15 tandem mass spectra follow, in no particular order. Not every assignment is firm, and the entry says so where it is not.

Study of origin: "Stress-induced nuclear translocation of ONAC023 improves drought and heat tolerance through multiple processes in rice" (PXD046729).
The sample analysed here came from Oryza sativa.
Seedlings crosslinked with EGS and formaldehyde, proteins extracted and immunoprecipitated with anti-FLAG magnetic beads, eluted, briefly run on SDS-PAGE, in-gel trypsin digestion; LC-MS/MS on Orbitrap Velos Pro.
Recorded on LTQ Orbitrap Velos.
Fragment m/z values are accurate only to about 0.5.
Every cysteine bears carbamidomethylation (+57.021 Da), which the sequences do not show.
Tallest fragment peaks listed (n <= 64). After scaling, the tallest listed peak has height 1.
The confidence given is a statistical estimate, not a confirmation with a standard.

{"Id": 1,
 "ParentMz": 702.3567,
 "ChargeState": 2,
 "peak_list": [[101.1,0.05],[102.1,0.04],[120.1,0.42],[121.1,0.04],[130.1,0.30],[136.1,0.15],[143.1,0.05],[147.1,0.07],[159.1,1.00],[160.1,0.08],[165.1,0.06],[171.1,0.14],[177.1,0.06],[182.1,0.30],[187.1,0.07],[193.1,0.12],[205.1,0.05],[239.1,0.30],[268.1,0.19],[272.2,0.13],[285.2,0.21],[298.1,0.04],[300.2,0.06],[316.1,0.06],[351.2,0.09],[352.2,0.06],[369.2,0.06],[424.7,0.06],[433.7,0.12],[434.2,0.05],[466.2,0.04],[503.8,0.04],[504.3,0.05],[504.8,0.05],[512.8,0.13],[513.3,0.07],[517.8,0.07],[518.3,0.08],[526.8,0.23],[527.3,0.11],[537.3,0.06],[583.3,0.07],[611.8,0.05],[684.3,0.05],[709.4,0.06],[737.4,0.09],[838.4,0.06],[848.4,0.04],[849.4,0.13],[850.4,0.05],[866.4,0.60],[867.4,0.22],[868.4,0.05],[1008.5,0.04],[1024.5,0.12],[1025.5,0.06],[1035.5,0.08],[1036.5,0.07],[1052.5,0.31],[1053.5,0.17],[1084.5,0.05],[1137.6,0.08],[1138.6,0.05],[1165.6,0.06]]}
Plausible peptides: none found

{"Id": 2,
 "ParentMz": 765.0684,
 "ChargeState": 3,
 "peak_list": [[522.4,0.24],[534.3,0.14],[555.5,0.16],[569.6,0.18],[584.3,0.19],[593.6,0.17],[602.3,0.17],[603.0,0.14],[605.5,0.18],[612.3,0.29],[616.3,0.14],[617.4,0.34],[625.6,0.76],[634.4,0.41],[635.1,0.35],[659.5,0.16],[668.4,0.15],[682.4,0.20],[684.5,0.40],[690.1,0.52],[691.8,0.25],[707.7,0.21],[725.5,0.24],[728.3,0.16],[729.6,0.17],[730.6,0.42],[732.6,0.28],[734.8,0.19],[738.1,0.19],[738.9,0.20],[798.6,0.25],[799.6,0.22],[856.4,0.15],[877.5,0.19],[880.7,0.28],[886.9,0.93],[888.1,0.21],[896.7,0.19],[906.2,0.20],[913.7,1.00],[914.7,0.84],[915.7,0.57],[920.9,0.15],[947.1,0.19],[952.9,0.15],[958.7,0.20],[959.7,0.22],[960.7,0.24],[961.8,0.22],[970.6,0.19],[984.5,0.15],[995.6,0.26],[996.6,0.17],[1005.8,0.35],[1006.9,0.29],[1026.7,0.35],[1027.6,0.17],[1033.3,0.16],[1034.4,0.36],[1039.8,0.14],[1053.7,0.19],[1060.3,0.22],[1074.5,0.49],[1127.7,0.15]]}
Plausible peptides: {"(+42.01)-AKY(+79.97)QQVVRATFFPLTM(+15.99)VR": "70%", "(+42.01)-AKYQQVVRAT(+79.97)FFPLTM(+15.99)VR": "20%"}
The doubt is over which residue is modified.
Fragment ions under the best match:
522.4: y4
634.4: b10 2+
732.6: y6
886.9: b14 2+
1026.7: y8
1027.6: y8 isotope
1060.3: b17 2+
1127.7: y9

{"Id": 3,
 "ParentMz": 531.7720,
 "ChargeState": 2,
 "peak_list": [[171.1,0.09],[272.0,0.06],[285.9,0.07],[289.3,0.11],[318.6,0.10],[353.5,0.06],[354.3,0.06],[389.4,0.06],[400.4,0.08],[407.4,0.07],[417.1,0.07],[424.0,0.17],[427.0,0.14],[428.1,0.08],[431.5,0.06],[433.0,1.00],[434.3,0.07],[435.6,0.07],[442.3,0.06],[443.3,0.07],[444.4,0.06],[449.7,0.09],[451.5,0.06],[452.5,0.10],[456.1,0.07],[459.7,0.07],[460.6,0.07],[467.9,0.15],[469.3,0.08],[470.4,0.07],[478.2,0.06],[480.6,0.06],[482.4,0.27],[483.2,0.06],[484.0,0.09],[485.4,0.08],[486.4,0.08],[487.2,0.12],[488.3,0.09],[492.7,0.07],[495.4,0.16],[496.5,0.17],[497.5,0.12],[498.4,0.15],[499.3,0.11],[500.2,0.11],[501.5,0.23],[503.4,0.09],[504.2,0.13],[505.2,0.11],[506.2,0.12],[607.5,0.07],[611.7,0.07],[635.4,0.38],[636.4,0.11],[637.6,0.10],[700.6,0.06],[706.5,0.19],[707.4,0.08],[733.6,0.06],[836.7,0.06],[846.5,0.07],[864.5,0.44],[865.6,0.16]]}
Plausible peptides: {"VVSAT(+79.97)PVPGR": "99%"}
Fragment ions:
171.1: a2
389.4: y7 2+
433.0: y8 2+
482.4: y9 2+
635.4: b6
636.4: b6 isotope
706.5: y6
707.4: y6 isotope
733.6: b8-H3PO4
846.5: y8-H2O
864.5: y8

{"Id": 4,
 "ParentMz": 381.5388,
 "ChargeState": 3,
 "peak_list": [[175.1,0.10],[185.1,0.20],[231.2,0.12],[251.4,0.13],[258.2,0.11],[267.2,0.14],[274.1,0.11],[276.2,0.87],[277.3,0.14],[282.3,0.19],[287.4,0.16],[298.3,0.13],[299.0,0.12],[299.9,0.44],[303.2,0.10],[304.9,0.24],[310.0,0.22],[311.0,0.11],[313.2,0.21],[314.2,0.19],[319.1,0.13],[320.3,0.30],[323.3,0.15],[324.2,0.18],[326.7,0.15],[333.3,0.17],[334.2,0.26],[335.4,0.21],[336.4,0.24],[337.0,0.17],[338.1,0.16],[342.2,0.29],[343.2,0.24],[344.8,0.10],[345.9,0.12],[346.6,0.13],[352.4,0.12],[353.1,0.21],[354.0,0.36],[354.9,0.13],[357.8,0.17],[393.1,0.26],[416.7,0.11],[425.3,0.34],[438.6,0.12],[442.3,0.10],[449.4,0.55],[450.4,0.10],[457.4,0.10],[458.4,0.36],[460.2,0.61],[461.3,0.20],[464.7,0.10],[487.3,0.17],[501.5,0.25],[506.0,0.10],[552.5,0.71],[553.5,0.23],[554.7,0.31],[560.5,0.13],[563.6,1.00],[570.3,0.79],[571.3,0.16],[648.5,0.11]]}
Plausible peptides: no confident match

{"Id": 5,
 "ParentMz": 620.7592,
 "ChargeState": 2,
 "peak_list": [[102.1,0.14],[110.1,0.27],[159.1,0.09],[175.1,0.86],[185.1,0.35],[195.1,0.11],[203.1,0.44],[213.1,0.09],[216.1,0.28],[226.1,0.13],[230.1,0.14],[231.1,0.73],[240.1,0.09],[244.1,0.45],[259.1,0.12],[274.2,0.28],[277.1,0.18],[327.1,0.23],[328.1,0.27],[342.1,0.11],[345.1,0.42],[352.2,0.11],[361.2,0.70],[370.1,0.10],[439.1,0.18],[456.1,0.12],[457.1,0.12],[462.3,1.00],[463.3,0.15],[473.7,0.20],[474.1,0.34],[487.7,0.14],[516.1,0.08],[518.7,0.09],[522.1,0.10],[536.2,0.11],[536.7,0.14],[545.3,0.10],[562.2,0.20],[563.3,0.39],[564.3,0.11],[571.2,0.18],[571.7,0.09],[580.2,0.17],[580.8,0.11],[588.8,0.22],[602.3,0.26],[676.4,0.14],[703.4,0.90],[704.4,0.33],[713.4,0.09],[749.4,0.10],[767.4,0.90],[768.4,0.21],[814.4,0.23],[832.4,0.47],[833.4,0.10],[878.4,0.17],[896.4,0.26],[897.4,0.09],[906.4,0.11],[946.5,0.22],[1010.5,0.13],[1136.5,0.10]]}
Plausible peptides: unidentified

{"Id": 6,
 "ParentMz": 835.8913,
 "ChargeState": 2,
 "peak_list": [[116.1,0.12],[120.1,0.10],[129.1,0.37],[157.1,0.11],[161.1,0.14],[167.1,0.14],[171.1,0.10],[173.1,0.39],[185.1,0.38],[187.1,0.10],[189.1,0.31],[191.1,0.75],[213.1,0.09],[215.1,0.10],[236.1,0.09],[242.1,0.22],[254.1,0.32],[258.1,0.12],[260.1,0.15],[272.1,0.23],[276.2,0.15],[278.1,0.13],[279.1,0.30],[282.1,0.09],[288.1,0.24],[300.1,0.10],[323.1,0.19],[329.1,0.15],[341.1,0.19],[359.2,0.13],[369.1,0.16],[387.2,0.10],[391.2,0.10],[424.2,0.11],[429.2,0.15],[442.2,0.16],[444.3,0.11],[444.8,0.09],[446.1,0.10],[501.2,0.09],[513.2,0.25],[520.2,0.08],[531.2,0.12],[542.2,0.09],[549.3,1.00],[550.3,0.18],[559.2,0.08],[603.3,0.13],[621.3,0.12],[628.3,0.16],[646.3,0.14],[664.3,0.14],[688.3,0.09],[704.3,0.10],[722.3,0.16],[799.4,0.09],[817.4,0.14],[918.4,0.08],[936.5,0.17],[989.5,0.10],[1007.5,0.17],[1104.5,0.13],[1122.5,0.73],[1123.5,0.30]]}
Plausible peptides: {"RIT(+79.97)DDAEDDSLVLK picked at isotope +1": "99%"}
Fragment ions:
129.1: a1 or y1-H2O
242.1: a2 or y2-H2O
260.1: y2
359.2: y3
549.3: b4-NH3
550.3: b4-NH3 isotope
559.2: y5
664.3: b5-NH3
918.4: y8
989.5: y9
1104.5: y10

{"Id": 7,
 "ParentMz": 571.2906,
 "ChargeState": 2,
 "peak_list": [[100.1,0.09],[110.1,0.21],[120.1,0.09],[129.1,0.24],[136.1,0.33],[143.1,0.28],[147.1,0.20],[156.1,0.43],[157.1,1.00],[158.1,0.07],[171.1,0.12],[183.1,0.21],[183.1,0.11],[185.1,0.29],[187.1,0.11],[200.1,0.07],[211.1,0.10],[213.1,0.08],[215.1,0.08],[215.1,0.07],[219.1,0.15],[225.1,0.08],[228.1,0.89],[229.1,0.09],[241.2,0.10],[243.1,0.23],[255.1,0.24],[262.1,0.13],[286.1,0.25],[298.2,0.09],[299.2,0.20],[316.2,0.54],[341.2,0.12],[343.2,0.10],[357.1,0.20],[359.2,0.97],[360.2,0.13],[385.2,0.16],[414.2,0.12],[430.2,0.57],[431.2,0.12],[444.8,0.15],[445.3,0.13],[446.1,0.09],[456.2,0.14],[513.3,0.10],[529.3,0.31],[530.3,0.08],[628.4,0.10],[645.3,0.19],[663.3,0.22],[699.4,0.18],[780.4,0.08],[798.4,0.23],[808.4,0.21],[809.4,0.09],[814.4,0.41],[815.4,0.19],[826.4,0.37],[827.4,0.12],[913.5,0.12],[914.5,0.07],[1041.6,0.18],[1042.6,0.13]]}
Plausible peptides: {"VY(+79.97)VPRSPSR picked at isotope +1": "95%"}
Fragment ions:
157.1: y1-H2O
262.1: y2
341.2: y3-H2O or y6-H2O 2+
343.2: b2
359.2: y3
360.2: y3 isotope
414.2: a3
699.4: y6
780.4: y7-H2O
798.4: y7
1041.6: y8
1042.6: y8 isotope

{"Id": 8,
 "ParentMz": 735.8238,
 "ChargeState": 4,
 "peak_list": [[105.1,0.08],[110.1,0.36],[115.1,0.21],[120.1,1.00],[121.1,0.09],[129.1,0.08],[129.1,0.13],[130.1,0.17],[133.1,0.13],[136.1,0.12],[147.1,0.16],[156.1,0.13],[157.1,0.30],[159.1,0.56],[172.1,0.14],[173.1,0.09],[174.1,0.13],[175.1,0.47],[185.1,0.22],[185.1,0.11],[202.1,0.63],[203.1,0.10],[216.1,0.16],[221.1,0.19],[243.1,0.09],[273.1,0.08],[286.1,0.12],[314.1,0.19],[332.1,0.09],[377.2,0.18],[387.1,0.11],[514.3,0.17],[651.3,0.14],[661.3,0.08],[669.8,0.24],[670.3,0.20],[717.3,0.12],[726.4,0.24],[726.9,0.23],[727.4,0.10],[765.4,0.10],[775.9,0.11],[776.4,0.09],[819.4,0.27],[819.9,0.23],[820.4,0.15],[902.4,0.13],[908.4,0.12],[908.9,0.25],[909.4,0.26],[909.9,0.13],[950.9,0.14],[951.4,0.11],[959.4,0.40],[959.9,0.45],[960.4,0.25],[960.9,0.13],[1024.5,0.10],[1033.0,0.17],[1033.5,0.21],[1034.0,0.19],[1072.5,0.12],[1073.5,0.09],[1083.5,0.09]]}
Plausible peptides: no confident match

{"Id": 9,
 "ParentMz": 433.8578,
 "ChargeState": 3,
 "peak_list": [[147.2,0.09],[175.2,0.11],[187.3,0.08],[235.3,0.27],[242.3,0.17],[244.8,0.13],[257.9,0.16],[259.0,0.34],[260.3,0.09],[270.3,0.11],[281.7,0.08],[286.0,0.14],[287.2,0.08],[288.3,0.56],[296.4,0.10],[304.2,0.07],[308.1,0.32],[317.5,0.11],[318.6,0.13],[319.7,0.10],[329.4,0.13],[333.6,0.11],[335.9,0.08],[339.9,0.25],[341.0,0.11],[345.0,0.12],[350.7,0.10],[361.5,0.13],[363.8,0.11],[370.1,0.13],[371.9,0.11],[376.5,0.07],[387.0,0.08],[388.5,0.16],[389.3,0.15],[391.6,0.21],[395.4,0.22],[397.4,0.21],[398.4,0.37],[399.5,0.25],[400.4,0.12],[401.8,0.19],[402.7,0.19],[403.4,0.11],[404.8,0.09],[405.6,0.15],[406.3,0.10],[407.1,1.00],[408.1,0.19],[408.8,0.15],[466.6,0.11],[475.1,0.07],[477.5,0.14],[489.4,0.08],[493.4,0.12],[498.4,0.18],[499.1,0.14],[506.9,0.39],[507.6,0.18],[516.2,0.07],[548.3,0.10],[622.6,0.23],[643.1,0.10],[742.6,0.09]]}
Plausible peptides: unknown

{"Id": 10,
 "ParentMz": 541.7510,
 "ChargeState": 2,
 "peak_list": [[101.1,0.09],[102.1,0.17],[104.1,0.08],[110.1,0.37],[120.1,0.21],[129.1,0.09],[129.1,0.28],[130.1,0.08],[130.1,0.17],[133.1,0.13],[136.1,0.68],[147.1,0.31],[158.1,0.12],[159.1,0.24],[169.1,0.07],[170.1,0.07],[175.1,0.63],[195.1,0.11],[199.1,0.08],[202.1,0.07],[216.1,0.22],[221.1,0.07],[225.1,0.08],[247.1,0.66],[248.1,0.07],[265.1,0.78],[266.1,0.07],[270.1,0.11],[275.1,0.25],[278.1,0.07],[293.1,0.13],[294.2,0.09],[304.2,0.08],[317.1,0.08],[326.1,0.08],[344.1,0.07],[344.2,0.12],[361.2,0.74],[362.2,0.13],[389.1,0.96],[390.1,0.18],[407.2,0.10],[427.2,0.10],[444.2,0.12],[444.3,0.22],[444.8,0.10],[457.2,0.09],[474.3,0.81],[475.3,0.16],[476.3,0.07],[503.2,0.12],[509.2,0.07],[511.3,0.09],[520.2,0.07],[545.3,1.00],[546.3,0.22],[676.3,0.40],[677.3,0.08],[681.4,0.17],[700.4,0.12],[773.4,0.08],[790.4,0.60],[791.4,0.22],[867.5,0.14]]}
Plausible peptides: {"Y(+79.97)RHALGER picked at isotope +1": "98%"}
Fragment ions:
110.1: imm H
158.1: y1-NH3
175.1: y1
216.1: a1
304.2: y2
344.2: y3-NH3
361.2: y3
362.2: y3 isotope
457.2: y4-NH3
474.3: y4
475.3: y4 isotope
509.2: a3
520.2: b3-NH3
545.3: y5
546.3: y5 isotope

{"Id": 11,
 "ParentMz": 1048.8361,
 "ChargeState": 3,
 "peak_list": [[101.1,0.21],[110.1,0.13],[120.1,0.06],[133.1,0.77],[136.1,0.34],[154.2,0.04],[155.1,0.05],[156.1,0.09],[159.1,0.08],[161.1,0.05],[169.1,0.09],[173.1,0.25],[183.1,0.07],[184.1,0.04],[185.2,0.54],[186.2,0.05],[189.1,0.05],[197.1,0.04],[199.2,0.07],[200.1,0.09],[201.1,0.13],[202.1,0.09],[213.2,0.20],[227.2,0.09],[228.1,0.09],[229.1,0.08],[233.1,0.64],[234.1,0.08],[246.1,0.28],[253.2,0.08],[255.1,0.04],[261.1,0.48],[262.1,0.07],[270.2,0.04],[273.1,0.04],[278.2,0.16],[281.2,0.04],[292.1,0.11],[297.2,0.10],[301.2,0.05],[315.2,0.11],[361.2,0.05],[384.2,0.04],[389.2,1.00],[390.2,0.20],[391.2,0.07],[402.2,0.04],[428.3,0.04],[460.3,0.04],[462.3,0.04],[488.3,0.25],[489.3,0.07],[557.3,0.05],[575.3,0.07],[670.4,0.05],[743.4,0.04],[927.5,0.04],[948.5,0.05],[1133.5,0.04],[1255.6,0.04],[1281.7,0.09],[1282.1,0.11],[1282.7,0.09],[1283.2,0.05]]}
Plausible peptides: none found

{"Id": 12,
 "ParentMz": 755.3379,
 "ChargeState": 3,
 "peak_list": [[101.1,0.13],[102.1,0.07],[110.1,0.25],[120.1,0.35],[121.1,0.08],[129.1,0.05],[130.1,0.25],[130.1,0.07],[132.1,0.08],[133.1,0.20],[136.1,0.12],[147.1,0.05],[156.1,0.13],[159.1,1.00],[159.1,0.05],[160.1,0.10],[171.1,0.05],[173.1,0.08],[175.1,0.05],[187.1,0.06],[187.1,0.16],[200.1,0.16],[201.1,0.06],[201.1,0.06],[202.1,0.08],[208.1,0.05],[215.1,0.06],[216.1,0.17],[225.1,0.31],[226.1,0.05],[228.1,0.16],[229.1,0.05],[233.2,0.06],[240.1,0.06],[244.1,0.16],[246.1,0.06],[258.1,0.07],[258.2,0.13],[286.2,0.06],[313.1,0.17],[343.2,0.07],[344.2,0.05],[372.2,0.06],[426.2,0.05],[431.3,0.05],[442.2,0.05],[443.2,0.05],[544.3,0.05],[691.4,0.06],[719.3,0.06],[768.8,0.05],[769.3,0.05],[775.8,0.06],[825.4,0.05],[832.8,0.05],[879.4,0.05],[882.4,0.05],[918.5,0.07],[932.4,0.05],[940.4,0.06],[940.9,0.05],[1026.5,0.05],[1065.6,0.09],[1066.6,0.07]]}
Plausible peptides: none found

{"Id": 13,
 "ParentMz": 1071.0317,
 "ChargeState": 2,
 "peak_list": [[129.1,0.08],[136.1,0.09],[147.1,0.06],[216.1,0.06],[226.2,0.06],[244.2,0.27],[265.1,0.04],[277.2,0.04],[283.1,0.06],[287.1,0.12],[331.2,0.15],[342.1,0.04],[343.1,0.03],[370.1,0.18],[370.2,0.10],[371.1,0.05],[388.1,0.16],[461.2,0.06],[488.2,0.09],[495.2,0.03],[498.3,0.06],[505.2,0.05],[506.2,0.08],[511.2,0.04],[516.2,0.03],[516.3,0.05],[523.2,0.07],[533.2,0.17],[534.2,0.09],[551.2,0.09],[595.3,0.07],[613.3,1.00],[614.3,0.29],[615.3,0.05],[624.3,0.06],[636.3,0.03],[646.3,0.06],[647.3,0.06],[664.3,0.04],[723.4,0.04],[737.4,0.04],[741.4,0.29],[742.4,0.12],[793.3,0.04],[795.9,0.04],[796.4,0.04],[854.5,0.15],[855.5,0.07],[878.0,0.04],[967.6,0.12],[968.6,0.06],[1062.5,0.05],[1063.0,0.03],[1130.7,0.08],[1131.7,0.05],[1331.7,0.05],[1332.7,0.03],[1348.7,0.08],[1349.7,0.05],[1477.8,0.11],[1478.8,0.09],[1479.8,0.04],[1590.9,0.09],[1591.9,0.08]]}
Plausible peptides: no confident match

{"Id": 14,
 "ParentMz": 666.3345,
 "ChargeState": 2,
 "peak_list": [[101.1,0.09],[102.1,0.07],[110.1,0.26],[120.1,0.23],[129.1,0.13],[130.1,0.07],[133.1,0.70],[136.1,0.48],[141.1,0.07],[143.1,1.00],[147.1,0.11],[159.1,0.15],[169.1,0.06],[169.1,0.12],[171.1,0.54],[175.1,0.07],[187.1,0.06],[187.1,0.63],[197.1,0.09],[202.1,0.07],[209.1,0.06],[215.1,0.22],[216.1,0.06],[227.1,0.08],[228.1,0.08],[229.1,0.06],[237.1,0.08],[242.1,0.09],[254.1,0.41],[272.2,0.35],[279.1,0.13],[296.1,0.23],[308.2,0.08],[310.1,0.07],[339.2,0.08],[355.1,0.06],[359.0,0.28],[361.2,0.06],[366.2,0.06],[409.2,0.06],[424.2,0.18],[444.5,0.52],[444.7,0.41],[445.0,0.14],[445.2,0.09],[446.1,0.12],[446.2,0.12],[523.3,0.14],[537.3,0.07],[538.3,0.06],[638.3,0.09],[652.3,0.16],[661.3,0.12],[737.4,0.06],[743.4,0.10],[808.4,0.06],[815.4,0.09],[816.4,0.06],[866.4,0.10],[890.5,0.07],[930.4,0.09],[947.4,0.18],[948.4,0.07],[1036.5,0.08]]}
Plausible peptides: not identified

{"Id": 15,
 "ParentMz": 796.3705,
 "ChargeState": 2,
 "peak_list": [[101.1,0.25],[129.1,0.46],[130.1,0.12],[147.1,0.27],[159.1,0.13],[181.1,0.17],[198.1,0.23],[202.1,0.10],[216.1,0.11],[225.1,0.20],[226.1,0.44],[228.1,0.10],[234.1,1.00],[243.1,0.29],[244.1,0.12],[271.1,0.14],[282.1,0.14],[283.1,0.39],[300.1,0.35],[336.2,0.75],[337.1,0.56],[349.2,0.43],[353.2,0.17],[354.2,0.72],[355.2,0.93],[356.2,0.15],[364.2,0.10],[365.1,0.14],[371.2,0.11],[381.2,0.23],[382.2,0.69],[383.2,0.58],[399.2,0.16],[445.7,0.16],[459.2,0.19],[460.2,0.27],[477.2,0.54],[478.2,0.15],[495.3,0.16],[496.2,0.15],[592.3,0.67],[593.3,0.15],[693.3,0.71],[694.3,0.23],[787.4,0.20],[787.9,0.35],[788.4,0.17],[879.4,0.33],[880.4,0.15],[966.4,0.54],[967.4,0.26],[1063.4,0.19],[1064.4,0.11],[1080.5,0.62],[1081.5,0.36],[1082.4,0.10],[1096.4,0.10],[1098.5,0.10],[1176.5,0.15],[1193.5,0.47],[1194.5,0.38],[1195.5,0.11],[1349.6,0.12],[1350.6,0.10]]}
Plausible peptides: no peptide assigned